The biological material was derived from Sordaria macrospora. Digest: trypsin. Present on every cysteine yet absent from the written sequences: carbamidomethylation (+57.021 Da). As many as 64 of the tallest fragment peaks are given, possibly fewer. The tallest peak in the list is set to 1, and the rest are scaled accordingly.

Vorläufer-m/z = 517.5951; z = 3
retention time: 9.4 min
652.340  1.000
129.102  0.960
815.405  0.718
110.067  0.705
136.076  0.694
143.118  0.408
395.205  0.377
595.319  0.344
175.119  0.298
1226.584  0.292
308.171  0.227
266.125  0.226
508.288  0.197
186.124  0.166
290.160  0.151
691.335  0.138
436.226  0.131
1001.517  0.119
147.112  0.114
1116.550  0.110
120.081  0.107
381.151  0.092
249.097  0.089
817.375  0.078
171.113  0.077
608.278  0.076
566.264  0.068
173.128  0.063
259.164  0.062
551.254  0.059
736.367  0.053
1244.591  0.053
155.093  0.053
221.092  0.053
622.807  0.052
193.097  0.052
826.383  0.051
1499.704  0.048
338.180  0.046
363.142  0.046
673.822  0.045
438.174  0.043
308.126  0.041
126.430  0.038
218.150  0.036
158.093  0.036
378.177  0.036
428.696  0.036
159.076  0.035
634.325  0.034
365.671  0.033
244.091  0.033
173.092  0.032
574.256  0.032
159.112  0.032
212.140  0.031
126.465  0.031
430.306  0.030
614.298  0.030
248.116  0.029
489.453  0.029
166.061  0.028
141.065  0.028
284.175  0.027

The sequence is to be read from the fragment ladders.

The neutral mass calculated from the precursor m/z 517.5951 and charge 3+ is 1549.763 Da.

Starting from water plus a proton (19.018), the y series reads from the C-terminus:
y1 175.119: +156.101 = R
y2 338.180: +163.061 = Y
y3 395.205: +57.025 = G
y4 508.288: +113.083 = L/I
y5 595.319: +87.031 = S
y6 652.340: +57.021 = G
y7 815.405: +163.065 = Y
Remainder from the last y ion to MH+: 735.37 = a gap (residues unknown)

Stepping through the b ions from the N-terminus, beginning from a proton (1.007):
b2 171.113: +170.106 = a gap that fits A + V, or G + L/I (order open)
b3 308.171: +137.058 = H
b4 436.226: +128.055 = Q
b5 551.254: +115.028 = D
b6 608.278: +57.024 = G
b7 736.367: +128.089 = K

Together the steps give {170.106}HQDGKYGSLGYR, with each open stretch written as its mass. Read L as L or I.

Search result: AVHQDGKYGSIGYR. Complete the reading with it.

170.106: AV, 170.106 by calculation
The peptide's calculated mass is 1549.764 Da.

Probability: 99%
Annotation: Imm-Y at 136.076, a2+ at 143.118, y1-NH3+ at 158.093, b2+ at 171.113, y1+ at 175.119, internal-GK at 186.124, internal-YG-CO at 193.097, internal-YG at 221.092, internal-QD at 244.091, internal-HQ at 266.125, b3-H2O+ at 290.160, internal-YGS at 308.126, b3+ at 308.171, y2+ at 338.180, y3-NH3+ at 378.177, internal-HQD at 381.151, y3+ at 395.205, b4+ at 436.226, internal-HQDG at 438.174, y4+ at 508.288, b5+ at 551.254, y5+ at 595.319, b6+ at 608.278, y6-H2O+ at 634.325, y6+ at 652.340, b7+ at 736.367, y7+ at 815.405, y11-NH3+ at 1226.584